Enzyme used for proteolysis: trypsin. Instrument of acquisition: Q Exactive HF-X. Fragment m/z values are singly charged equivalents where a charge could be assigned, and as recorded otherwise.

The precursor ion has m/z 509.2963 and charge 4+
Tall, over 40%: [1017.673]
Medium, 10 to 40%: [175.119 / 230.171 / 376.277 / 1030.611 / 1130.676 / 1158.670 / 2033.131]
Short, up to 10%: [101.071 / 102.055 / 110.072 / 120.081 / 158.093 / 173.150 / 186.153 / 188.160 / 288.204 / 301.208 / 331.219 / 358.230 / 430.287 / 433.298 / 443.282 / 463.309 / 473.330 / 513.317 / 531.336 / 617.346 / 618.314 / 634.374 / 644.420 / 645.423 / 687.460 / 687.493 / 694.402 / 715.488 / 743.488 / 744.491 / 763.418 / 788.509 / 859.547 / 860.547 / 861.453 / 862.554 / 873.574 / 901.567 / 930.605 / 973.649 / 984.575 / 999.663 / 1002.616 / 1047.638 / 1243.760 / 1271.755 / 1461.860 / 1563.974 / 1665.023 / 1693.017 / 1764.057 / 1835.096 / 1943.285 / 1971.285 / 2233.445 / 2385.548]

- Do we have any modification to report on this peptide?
  Yes, specifically a TMT 6/10/11-plex tag on the N-terminus, a TMT 6/10/11-plex tag on K2 and a TMT 6/10/11-plex tag on K11.

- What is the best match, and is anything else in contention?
  (tmt)-QK(tmt)WEQIEGNSK(tmt)
Conf.: 99%
Alternatives: none

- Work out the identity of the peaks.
  101.071  Imm-Q
102.055  Imm-E
230.171  whole tag
358.230  b1
376.277  y1
463.309  y2
617.346  y4-NH3
634.374  y4
687.493  a2
715.488  b2
763.418  y5
873.574  a3
901.567  b3
1002.616  a4
1030.611  b4
1130.676  a5
1158.670  b5
1243.760  a6
1271.755  b6

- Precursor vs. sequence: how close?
  The m/z calculates to 509.2951, so the error is +2.3 ppm.